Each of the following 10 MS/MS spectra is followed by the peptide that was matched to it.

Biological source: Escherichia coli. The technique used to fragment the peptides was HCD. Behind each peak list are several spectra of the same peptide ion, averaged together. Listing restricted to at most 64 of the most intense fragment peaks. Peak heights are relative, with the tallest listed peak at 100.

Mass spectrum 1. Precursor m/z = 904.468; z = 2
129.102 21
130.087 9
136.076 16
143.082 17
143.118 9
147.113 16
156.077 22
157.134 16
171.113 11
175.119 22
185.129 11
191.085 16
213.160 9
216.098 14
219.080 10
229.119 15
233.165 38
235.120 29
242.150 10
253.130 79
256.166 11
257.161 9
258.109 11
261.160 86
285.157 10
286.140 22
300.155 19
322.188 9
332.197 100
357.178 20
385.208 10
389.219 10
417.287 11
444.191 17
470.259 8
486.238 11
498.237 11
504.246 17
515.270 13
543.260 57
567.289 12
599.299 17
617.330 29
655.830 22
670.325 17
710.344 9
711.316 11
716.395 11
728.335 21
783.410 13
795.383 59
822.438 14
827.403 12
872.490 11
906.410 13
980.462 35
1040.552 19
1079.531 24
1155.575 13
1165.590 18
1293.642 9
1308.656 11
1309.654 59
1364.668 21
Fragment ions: {"y_1": 175.119, "y_4": 498.237, "y_6": 670.325, "y_7": 783.410, "y_10": 1040.552, "y_11": 1155.575, "y_13": 1309.654, "b_2": 171.113, "a_2": 143.118}
Interpretation: LGLSQPGN(+0.98)GSLLATHADR
Assignment confidence: 0.99

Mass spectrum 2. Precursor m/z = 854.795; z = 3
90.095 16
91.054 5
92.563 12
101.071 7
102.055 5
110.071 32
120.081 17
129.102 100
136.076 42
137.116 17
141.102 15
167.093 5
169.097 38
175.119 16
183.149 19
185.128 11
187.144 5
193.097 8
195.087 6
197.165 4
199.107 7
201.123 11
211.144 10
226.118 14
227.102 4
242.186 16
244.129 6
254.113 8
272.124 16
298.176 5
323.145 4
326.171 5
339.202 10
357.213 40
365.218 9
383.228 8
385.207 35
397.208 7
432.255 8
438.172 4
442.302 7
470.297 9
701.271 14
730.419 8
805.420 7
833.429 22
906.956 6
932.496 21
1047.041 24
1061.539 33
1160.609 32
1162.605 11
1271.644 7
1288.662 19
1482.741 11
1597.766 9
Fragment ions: {"y_1": 175.119, "y_4": 432.255, "y_7": 730.419, "y_8": 833.429, "y_9": 932.496, "y_10": 1061.539, "y_11": 1160.609, "y_12": 1288.662, "y_14": 1482.741, "y_15": 1597.766, "y_20(2+)": 1047.041, "b_2": 242.186, "b_3": 357.213, "b_4": 470.297, "y_12-NH3": 1271.644, "b_3-H2O": 339.202, "a_4": 442.302, "int(GHQ)": 323.145, "int(DLP)": 326.171, "int(PAIT)": 383.228, "int(DLPA)": 397.208, "int(DGHQ)": 438.172, "imm(Q)": 101.071, "imm(E)": 102.055, "imm(H)": 110.071}
Interpretation: LKDLPAITLDGHQVEVCANIGTVR
Assignment confidence: 0.99

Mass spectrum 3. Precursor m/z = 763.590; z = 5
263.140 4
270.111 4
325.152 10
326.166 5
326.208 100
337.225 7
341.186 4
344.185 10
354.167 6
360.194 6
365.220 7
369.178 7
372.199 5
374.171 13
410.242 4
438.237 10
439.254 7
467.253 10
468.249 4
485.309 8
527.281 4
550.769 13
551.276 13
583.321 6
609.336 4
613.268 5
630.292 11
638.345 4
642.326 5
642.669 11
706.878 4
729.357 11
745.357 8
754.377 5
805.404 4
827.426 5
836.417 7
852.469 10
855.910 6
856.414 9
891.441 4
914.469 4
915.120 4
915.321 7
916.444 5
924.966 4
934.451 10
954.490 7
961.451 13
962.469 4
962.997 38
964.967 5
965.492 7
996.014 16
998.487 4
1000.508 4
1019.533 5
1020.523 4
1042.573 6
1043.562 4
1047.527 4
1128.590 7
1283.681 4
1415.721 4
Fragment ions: {"y_5": 485.309, "y_8": 852.469, "y_10": 1128.590, "y_16(2+)": 836.417, "y_18(2+)": 914.469, "y_19(2+)": 962.997, "y_19(3+)": 642.326, "y_20(2+)": 1019.533, "b_9": 934.451, "b_10": 1047.527, "b_14": 1415.721, "y_16-H2O(2+)": 827.426, "y_19-NH3(2+)": 954.490, "b_9-H2O": 916.444, "int(PDG)": 270.111, "int(LPD)": 326.166, "int(LTE)": 344.185, "int(PDGV)": 369.178, "y_19(3+)+i": 642.669}
Interpretation: LAEIYSEAGLPDGVFN(+0.98)VLPGVGAETGQYLTEHPGIAK
Assignment confidence: 0.90

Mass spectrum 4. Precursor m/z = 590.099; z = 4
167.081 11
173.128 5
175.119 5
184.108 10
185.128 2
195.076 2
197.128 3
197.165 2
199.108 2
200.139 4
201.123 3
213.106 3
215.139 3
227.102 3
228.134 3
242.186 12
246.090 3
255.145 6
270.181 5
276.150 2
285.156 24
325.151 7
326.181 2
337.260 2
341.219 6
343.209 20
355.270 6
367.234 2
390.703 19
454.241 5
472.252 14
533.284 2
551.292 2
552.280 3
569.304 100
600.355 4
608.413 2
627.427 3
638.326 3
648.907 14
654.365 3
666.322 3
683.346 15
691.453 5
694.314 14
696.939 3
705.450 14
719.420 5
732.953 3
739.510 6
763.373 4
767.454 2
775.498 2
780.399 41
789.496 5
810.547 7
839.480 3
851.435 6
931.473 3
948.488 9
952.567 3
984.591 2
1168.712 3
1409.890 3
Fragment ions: {"y_1": 175.119, "y_3": 343.209, "y_4": 472.252, "y_5": 569.304, "y_5(2+)": 285.156, "y_6": 683.346, "y_7": 780.399, "y_7(2+)": 390.703, "y_8": 851.435, "y_9": 948.488, "b_2": 242.186, "b_3": 355.270, "b_7": 739.510, "b_8": 810.547, "b_12(2+)": 648.907, "b_13": 1409.890, "b_13(2+)": 705.450, "b_15(2+)": 789.496, "y_2-NH3": 255.145, "y_3-NH3": 326.181, "y_4-H2O": 454.241, "y_5-H2O": 551.292, "y_5-NH3": 552.280, "y_5-H2O(2+)": 276.150, "y_6-NH3": 666.322, "y_7-NH3": 763.373, "b_3-H2O": 337.260, "b_6-H2O": 608.413, "b_13-NH3(2+)": 696.939, "int(SI-CO)": 173.128, "int(LA)": 185.128, "int(PE-CO)": 199.108, "int(AK)": 200.139, "int(SI)": 201.123, "int(PE)": 227.102, "int(NL)": 228.134, "int(MN)": 246.090}
Interpretation: LKLASILAKLMNLPAPNPEAPR
Assignment confidence: 0.99

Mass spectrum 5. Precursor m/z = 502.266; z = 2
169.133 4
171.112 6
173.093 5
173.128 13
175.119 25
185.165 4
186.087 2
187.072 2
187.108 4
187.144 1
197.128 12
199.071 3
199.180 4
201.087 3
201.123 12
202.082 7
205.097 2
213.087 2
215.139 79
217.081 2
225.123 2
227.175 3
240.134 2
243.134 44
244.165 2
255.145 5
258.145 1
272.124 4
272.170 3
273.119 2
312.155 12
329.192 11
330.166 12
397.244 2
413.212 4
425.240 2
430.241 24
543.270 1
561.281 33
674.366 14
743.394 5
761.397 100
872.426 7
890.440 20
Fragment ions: {"y_1": 175.119, "y_2": 272.170, "y_3": 329.192, "y_4": 430.241, "y_5": 561.281, "y_6": 674.366, "y_7": 761.397, "y_8": 890.440, "b_2": 243.134, "b_3": 330.166, "y_2-NH3": 255.145, "y_4-NH3": 413.212, "y_5-H2O": 543.270, "y_8-H2O": 872.426, "b_2-H2O": 225.123, "b_3-H2O": 312.155, "b_4-H2O": 425.240, "a_2": 215.139, "int(SL-CO)": 173.128, "int(ES-H2O)": 199.071, "int(SL)": 201.123, "int(ES)": 217.081}
Interpretation: LESLMTGPR
Assignment confidence: 0.99

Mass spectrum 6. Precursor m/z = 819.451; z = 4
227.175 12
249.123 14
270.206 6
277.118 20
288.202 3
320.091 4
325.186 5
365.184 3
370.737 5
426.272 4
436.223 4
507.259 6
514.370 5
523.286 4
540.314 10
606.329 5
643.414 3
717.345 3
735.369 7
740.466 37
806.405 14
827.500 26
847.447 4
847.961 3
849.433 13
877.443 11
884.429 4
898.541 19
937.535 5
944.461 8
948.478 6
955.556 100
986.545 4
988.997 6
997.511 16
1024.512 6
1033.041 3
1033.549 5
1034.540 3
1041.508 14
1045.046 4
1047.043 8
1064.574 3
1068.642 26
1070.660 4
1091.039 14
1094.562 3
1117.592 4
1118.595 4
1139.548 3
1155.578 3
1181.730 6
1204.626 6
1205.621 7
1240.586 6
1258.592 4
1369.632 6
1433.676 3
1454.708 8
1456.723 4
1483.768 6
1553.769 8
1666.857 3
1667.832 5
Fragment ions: {"y_2": 288.202, "y_4": 514.370, "y_5": 643.414, "y_6": 740.466, "y_6(2+)": 370.737, "y_7": 827.500, "y_8": 898.541, "y_9": 955.556, "y_10": 1068.642, "y_11": 1181.730, "b_2": 227.175, "b_4": 426.272, "b_5": 540.314, "y_9-H2O": 937.535, "b_5-NH3": 523.286, "b_19-H2O(2+)": 988.997}
Interpretation: LIAQNPVSYN(+0.98)FHVPLADGGVLLGASPELLLR
Assignment confidence: 0.90

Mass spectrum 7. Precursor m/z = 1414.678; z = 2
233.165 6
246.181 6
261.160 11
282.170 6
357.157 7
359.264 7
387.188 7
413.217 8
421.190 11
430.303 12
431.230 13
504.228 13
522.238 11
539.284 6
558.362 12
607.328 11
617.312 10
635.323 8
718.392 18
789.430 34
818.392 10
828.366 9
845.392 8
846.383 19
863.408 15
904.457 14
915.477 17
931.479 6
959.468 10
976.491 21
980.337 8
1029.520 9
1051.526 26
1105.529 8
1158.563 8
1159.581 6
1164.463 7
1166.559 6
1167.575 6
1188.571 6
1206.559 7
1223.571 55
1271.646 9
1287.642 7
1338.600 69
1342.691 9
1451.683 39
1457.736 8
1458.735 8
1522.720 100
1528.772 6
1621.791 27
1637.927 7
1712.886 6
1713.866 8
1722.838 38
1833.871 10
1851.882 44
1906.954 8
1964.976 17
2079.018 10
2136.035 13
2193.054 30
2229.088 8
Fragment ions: {"y_2": 246.181, "y_3": 359.264, "y_4": 430.303, "y_5": 558.362, "y_6": 718.392, "y_7": 789.430, "y_8": 904.457, "y_9": 1051.526, "y_10": 1166.559, "y_11": 1223.571, "y_12": 1338.600, "y_13": 1451.683, "y_14": 1522.720, "y_15": 1621.791, "y_16": 1722.838, "y_17": 1851.882, "y_18": 1964.976, "b_2": 261.160, "b_3": 421.190, "b_4": 522.238, "b_5": 635.323, "y_17-H2O": 1833.871, "b_4-H2O": 504.228, "b_5-H2O": 617.312, "b_8-H2O": 846.383, "b_9-H2O": 959.468, "a_2": 233.165, "a_5": 607.328, "y_10+i": 1167.575}
Interpretation: LFC(+57.02)TLGGN(+0.98)IETVAIDGDFDAC(+57.02)QALVK
Assignment confidence: 0.99

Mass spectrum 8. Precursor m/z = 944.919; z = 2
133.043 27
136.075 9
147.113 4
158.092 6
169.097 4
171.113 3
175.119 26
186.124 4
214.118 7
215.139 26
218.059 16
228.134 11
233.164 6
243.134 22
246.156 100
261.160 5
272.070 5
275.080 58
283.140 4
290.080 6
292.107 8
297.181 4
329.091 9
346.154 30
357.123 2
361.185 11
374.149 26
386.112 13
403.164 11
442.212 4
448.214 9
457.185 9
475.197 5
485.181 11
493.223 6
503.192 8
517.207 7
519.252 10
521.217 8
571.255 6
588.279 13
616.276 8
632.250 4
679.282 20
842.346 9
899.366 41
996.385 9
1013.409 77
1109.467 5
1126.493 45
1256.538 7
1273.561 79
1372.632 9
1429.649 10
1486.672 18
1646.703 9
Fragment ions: {"y_1": 175.119, "y_2": 246.156, "y_3": 361.185, "y_4": 448.214, "y_5": 519.252, "y_6": 679.282, "y_7": 842.346, "y_8": 899.366, "y_9": 1013.409, "y_10": 1126.493, "y_11": 1273.561, "y_12": 1372.632, "y_13": 1429.649, "y_14": 1486.672, "y_15": 1646.703, "b_2": 243.134, "b_3": 403.164, "b_5": 517.207, "b_6": 616.276, "y_1-NH3": 158.092, "y_9-NH3": 996.385, "y_10-NH3": 1109.467, "y_11-NH3": 1256.538, "a_2": 215.139, "a_6": 588.279, "int(GGV)": 214.118, "int(C(+57.02)G)": 218.059, "int(IN)": 228.134, "int(FI-CO)": 233.164, "int(FI)": 261.160, "int(EC(+57.02)-H2O)": 272.070, "int(C(+57.02)GG)": 275.080, "int(EC(+57.02))": 290.080, "int(C(+57.02)GGV)": 374.149, "imm(C(cam))": 133.043, "imm(Y)": 136.075}
Interpretation: LEC(+57.02)GGVFINGYC(+57.02)ASDAR
Assignment confidence: 0.99

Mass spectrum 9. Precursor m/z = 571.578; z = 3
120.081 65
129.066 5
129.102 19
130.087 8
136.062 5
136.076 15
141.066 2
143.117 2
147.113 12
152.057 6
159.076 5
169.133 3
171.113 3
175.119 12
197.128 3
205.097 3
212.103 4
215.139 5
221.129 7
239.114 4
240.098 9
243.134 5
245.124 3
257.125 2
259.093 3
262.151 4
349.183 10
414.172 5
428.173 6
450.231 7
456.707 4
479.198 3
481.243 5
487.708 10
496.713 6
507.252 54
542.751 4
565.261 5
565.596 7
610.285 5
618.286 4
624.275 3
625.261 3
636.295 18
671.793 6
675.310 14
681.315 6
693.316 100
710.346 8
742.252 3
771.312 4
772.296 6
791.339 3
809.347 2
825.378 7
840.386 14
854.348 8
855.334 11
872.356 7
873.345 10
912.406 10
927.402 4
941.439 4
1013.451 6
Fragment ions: {"y_1": 175.119, "y_2": 262.151, "y_3": 349.183, "y_4": 450.231, "y_5": 507.252, "y_6": 636.295, "y_7": 693.316, "y_8": 840.386, "y_9": 941.439, "b_2": 171.113, "b_6": 625.261, "b_7": 772.296, "b_8": 873.345, "y_2-NH3": 245.124, "y_6-H2O": 618.286, "y_7-H2O": 675.310, "b_8-CH4SO": 809.347, "b_8-H2O": 855.334, "b_8-H2O(2+)": 428.173, "a_2": 143.117, "int(GT-H2O)": 141.066, "int(GT)": 159.076, "int(FG)": 205.097, "imm(F)": 120.081}
Interpretation: LGSHN(+0.98)DM(+15.99)TFGEGTSSR
Assignment confidence: 0.99

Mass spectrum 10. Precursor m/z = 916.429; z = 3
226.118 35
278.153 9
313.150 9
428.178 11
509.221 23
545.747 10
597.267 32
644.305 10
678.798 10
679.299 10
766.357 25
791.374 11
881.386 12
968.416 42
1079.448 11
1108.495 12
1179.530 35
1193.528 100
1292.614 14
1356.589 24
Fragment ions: {"y_2": 278.153, "y_4": 509.221, "y_7": 766.357, "y_8": 881.386, "y_9": 968.416, "y_11": 1193.528, "y_11(2+)": 597.267, "y_12": 1356.589, "y_12(2+)": 678.798, "b_6": 644.305, "b_7": 791.374, "b_10": 1108.495, "b_11": 1179.530, "b_12": 1292.614, "y_10-NH3": 1079.448, "int(PQ)": 226.118, "int(PQS)": 313.150, "int(PQSD)": 428.178, "y_12(2+)+i": 679.299}
Interpretation: LGVDC(+57.02)VFSTEALVYPQSDGTVC(+57.02)AMK
Assignment confidence: 0.99